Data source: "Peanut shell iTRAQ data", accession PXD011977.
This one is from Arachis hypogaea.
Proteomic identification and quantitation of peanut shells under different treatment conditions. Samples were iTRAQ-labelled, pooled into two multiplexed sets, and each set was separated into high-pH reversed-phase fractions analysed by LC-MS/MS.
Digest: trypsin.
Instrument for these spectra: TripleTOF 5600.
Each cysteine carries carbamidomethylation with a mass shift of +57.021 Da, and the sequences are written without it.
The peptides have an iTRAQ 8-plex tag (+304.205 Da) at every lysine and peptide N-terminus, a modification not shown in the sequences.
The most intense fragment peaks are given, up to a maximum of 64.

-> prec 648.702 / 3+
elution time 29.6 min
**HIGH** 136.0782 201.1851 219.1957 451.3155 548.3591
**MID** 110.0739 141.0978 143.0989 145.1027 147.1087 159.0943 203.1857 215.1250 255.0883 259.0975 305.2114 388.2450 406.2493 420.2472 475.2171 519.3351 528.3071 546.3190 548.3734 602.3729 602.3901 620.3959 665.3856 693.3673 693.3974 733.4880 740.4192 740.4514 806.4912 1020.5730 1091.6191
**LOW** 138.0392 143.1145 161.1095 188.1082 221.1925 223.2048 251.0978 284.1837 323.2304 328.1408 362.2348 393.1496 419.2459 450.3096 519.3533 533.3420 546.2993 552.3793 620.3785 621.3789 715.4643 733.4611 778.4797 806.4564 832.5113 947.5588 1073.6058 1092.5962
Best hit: TLSIIDSGIGMTK
Match confidence: likely, 75%
Ion assignments: y1 = 451.3155, y4 = 740.4192, b2 = 519.3533, b6 = 947.5588, b8 = 1091.6191, y3-H2O = 665.3856, b8-H2O = 1073.6058, cleaved tag = 305.2114